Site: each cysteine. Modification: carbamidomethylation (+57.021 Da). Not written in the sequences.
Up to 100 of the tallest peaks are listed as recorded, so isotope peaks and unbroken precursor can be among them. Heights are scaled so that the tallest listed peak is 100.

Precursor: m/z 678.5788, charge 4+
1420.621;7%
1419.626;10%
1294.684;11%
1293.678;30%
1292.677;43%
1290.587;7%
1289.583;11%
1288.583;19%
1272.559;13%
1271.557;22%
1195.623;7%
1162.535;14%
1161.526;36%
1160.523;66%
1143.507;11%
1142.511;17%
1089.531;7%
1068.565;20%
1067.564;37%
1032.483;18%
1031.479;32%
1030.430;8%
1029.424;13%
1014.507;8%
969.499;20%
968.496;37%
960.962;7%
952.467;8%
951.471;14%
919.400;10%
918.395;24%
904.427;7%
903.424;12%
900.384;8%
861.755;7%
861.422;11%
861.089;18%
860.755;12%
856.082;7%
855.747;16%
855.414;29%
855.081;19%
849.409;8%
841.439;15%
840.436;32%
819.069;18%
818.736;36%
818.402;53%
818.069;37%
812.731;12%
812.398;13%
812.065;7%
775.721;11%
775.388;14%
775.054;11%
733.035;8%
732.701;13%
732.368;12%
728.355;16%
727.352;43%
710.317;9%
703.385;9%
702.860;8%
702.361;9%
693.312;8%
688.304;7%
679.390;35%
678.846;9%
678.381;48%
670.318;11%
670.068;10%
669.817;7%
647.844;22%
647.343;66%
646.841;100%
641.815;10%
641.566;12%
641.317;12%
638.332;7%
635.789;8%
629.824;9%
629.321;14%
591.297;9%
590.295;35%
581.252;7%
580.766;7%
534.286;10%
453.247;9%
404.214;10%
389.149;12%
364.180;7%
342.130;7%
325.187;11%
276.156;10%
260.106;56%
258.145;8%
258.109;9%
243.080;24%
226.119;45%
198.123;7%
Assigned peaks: 276.16 (y2) | 404.21 (y3) | 590.30 (y4) | 727.35 (y5) | 364.18 (y5^2) | 840.44 (y6) | 968.50 (y7) | 1067.56 (y8) | 534.29 (y8^2) | 1195.62 (y9) | 1292.68 (y10) | 646.84 (y10^2) | 732.37 (y17^3) | 775.05 (y18^3) | 818.07 (y19^3) | 860.76 (y20^3) | 260.11 (b2) | 389.15 (b3) | 1419.63 (b11) | 710.32 (b11^2) | 258.15 (y2-H2O) | 951.47 (y7-NH3) | 638.33 (y10-NH3^2) | 702.36 (y11-H2O^2) | 243.08 (b2-NH3) | 904.43 (precursor^3) | 198.12 (PQ-CO internal) | 226.12 (PQ internal) | 258.11 (QE internal) | 325.19 (PQV internal) | 342.13 (PED internal) | 453.25 (PQVQ internal) | 581.25 (HWQE internal) | 703.39 (PQVQLH internal) | 591.30 (y4 M+1) | 647.34 (y10^2 M+1) | 647.84 (y10^2 M+2) | 702.86 (y11-H2O^2 M+1) | 728.36 (y5 M+1) | 732.70 (y17^3 M+1) | 733.04 (y17^3 M+2) | 775.39 (y18^3 M+1) | 775.72 (y18^3 M+2) | 818.40 (y19^3 M+1) | 818.74 (y19^3 M+2) | 819.07 (y19^3 M+3) | 841.44 (y6 M+1) | 861.09 (y20^3 M+1) | 861.42 (y20^3 M+2) | 861.76 (y20^3 M+3) | 952.47 (y7-NH3 M+1) | 969.50 (y7 M+1) | 1068.57 (y8 M+1) | 1293.68 (y10 M+1) | 1294.68 (y10 M+2) | 1420.62 (b11 M+1)
Putative IDs:
- MQEQYRPEDIEPQVQLHWQEK - secure, 99%
Modifications: none | Molecular formula: C119H179N33O38S | Calculated mass: 2710.2809 Da | Error: +1.9 ppm | Intensity explained: 62% | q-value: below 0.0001 | From protein: Leucine--tRNA ligase (leuS, Q7N755)

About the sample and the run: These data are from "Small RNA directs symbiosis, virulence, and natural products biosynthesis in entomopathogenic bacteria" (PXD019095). Sample organism: Photorhabdus laumondii. The peptides come from proteins digested with trypsin. Measurements were performed with Q Exactive as the instrument.